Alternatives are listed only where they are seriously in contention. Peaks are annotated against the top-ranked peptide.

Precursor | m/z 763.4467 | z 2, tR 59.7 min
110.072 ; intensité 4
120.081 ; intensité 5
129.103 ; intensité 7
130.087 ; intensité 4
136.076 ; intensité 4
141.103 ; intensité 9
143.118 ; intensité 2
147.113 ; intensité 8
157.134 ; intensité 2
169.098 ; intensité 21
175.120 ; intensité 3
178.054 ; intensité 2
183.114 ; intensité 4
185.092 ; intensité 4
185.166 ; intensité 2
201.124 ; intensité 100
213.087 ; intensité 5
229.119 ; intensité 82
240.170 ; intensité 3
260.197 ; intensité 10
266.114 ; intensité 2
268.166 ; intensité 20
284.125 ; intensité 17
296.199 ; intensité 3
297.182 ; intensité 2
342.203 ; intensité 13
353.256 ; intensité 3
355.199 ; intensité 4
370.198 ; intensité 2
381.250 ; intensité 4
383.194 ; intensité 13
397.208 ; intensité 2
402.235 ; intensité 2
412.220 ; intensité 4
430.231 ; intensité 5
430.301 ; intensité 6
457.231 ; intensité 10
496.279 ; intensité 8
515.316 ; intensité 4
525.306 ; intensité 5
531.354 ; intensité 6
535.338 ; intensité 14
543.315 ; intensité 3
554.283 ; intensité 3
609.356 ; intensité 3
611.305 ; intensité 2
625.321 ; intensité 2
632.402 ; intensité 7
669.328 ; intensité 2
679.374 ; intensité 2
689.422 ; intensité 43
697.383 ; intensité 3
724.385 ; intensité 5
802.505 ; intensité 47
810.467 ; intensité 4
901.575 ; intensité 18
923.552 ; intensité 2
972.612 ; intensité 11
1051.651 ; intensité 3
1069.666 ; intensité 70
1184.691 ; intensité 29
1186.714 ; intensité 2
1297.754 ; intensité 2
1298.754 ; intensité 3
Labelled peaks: [(147.113, "y1 +K"), (260.197, "y2 +L"), (430.301, "y4 +GI"), (531.354, "y5 +T"), (632.402, "y6 +T"), (689.422, "y7 +G"), (802.505, "y8 +I"), (901.575, "y9 +V"), (972.612, "y10 +A"), (1069.666, "y11 +P"), (535.338, "y11²⁺"), (1184.691, "y12 +D"), (229.119, "b2 +DL"), (342.203, "b3 +I"), (457.231, "b4 +D"), (554.283, "b5 +P"), (625.321, "b6 +A"), (724.385, "b7 +V"), (129.103, "y1-H2O"), (130.087, "y1-NH3"), (1051.651, "y11-H2O"), (201.124, "a2"), (141.103, "int PA-CO"), (169.098, "int PA"), (185.092, "int DP-CO"), (213.087, "int DP"), (268.166, "int PAV"), (284.125, "int DPA"), (381.250, "int PAVI"), (383.194, "int DPAV"), (397.208, "int IDPA")]
Candidates, best first:
1) DLIDPAVIGTTGILK (very strong)
Mods: none | Calculated monoisotopic mass: 1524.8763 Da | Mass error: +1.7 ppm | Precursor neutral mass: 1524.879 Da | Order not shown by the fragments: D1-L2, G12-I13

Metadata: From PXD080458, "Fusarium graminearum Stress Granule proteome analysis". Organism: Fusarium graminearum. Conditions of this sample: extract: stress granule-enriched fraction. Protease for the digest: trypsin. The instrument used was Q Exactive.